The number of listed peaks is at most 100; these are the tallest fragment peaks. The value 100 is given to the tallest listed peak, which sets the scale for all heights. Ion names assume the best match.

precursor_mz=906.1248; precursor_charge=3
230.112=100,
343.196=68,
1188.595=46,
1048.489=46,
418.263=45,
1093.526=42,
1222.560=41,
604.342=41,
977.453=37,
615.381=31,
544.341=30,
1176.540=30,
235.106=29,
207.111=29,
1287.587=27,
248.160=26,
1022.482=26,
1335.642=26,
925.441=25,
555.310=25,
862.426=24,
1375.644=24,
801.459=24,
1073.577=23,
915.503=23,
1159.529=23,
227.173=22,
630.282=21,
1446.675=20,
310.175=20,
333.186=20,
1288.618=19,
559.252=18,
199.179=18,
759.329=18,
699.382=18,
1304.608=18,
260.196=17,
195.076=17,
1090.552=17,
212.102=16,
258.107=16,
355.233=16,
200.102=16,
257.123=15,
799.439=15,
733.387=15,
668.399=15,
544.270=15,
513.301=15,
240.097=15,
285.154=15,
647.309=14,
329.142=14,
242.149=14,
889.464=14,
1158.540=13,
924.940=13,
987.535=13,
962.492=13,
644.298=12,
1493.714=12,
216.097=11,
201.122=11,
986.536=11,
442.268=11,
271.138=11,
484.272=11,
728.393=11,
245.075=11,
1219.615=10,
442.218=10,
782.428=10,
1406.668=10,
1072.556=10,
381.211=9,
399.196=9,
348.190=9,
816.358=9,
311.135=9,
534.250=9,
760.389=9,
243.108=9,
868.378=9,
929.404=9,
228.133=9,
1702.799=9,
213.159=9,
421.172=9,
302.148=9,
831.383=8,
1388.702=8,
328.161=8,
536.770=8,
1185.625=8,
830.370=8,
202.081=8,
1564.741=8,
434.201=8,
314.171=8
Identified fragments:
- 260.196: y2
- 544.341: y5
- 615.381: y6
- 801.459: y7
- 915.503: y8
- 986.536: y9
- 1073.577: y10
- 1188.595: y11
- 1388.702: y13
- 227.173: b2
- 355.233: b3
- 484.272: b4
- 555.310: b5
- 668.399: b6
- 782.428: b7
- 199.179: a2
- 987.535: y9 M+1
Putative peptide: LLQEALNSNDETTVDSANWAGNLIK
How sure: 90%
Other possibilities: none in contention
Modified residues: none
Precursor mass error: +6.4 ppm
Explained intensity: 19%
Protein match: Importin subunit beta-1/Transportin-1-like TPR repeats domain-containing protein (PTTT1_LOCUS23740, A0A8J9SWF3)
Location: 198-222

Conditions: Source species: Phaeodactylum tricornutum. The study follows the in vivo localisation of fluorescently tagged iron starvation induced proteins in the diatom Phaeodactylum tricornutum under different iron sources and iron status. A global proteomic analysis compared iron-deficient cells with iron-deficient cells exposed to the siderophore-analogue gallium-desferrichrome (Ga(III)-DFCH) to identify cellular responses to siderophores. Conditions of this sample: material: cells. For digestion, trypsin was used. The mass spectrometer was Q Exactive Plus.